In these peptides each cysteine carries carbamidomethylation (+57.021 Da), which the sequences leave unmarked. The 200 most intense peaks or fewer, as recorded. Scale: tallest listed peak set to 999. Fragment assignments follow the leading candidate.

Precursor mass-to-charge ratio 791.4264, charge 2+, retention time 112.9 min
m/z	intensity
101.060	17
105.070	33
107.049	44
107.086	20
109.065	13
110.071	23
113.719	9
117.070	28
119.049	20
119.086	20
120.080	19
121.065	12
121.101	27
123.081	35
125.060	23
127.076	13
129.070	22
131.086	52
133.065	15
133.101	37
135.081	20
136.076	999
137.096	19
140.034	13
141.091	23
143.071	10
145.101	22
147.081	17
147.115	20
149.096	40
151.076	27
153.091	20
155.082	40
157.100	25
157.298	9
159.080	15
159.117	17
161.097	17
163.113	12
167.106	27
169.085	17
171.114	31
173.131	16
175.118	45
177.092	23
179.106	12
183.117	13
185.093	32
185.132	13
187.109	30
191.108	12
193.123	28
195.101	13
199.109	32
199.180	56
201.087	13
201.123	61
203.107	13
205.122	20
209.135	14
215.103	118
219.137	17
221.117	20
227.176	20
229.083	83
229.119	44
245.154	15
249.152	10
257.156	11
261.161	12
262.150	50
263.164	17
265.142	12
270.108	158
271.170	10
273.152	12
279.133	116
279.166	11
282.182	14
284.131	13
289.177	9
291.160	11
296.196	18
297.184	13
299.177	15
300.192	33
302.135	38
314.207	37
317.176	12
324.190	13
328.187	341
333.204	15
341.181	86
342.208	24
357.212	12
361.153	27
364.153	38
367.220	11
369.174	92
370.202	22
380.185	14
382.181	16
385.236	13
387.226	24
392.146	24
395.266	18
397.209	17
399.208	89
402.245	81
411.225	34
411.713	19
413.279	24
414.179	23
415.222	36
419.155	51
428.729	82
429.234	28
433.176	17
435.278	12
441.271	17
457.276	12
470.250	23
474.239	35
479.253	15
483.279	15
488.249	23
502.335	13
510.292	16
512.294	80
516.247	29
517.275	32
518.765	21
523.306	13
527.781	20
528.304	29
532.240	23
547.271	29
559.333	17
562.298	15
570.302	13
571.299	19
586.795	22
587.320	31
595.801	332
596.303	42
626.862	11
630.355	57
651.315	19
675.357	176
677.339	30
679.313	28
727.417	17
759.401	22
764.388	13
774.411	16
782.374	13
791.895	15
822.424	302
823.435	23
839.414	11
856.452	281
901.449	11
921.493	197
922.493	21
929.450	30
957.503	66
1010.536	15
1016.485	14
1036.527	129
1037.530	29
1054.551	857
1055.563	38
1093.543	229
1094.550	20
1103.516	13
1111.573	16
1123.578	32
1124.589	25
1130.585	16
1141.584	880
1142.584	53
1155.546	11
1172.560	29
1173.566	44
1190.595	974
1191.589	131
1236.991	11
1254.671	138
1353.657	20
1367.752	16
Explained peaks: 175.118 y1 +R, 402.245 y3 +LN, 517.275 y4 +D, 630.355 y5 +L, 759.401 y6 +E, 856.452 y7 +P, 428.729 y7^2, 957.503 y8 +T, 479.253 y8^2, 1054.551 y9 +P, 527.781 y9^2, 1141.584 y10 +S, 571.299 y10^2, 1254.671 y11 +I, 1367.752 y12 +L, 215.103 b2 +VD, 328.187 b3 +L, 441.271 b4 +I, 528.304 b5 +S, 470.250 y8-18^2, 1123.578 y10-18, 562.298 y10-18^2, 510.292 b5-18, 187.109 a2, 300.192 a3, 413.279 a4, 296.196 internal LIS-18, 314.207 internal LIS, 429.234 internal DLIS, 1055.563 y9 iso1, 1124.589 y10-18 iso1, 1142.584 y10 iso1
Candidates, best first: {"VDLISPTPELDLNR": 0.99}
Modifications: none
Chemical formula: C69H116N18O24
Calculated monoisotopic mass: 1580.8410 Da
Error: -1.7 ppm
Backbone bonds with an ion: 11 of 13
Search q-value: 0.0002
Protein's organism: Saccharomyces cerevisiae
Precursor neutral mass: 1580.838 Da

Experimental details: The specimen is from Saccharomyces cerevisiae. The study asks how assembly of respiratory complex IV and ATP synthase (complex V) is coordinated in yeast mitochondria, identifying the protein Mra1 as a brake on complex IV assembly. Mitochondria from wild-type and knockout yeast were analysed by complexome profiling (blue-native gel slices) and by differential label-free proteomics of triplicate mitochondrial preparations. Sample conditions: material: mitochondria. The peptides result from digestion with trypsin. Spectra from Orbitrap Exploris 480.